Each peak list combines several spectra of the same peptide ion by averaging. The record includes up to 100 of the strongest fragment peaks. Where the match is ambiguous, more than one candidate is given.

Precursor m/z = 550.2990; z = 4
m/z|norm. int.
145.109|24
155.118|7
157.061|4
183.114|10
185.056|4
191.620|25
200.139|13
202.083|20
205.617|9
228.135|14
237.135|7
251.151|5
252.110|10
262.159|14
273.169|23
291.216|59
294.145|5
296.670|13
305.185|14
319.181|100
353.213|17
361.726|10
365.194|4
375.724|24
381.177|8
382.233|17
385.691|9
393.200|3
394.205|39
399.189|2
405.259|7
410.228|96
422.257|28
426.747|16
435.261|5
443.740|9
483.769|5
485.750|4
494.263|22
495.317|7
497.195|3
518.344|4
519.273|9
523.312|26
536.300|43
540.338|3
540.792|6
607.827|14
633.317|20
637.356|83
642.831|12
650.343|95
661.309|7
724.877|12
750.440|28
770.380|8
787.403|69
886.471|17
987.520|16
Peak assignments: 319.18 is b4^2 | 410.23 is b2 | 650.34 is y4 | 637.36 is b4 | 787.40 is y5 | 291.22 is y1 | 536.30 is y3 | 394.21 is y5^2 | 422.26 is y2 | 750.44 is b5 | 523.31 is b3 | 375.72 is b5^2 | 145.11 is intact tag | 273.17 is b1 | 494.26 is y7^2 | 202.08 is internal SN | 633.32 is y4-NH3 | 382.23 is a2 | 886.47 is y6 | 987.52 is y7 | 228.14 is internal LN | 262.16 is b3^2 | 607.83 is y9^2 | 200.14 is internal LN-CO | 642.83 is y10-NH3^2 | 724.88 is y11^2 | 252.11 is internal HN | 519.27 is y3-NH3 | 443.74 is y6^2 | 205.62 is b2^2 | 385.69 is y5-NH3^2 | 770.38 is y5-NH3 | 237.14 is internal VH | 495.32 is a3 | 540.79 is b8-H2O^2 | 251.15 is internal HL | 483.77 is b7-H2O^2 | 485.75 is y7-NH3^2 | 365.19 is internal HLN | 497.20 is internal HNNM | 393.20 is b2-NH3
Assignment: [iTRAQ4plex]-QHLNLFSNITVHNNMK[iTRAQ4plex]
Posterior probability: 0.99
Matched intensity: 86%
Cleavages seen: 13 of 15
Residues the ladder does not order: F6-S7, N8-I9

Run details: The sample was obtained from Plasmodium falciparum. Fragmentation = HCD.